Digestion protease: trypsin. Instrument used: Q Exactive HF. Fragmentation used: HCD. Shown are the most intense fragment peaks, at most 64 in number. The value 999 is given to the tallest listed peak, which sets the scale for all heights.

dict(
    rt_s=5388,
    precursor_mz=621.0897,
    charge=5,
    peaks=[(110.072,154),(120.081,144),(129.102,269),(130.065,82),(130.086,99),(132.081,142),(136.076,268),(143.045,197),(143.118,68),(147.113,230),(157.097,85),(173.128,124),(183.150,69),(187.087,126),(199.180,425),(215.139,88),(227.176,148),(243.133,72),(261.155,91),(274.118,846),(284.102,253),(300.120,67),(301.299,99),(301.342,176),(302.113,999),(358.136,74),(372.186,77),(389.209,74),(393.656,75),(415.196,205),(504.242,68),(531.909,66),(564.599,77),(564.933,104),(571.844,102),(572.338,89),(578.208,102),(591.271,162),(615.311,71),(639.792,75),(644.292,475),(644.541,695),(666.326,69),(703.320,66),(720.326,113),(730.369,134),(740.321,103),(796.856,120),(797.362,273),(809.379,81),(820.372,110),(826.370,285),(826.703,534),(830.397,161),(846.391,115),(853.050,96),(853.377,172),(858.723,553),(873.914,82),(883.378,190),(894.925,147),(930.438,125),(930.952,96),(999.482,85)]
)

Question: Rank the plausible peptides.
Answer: DWILPSDYDHAEAEARHLVYESDQNK
How sure: 99%

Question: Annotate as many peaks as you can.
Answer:
302.113 b2
274.118 a2
858.723 y22(3+)
826.703 y21(3+)+i
199.180 int. IL-28
826.370 y21(3+)
797.362 y20(3+)
129.102 y1-18
136.076 imm Y
284.102 b2-18
147.113 y1
415.196 b3
883.378 y7
591.271 y5
830.397 y14(2+)
110.072 imm H
227.176 int. IL
894.925 y15(2+)
730.369 y12(2+)
930.438 y16(2+)
720.326 y6
578.208 int. PSDYD
130.086 y1-17
261.155 y2
809.379 b7-18
372.186 y3-17
389.209 y3
358.136 int. DQN
666.326 y17(3+)
504.242 y4
300.120 int. PSD

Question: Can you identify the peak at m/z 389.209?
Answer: The m/z 389.209 peak is y3, meaning the last 3 residues (QNK), charge 1+.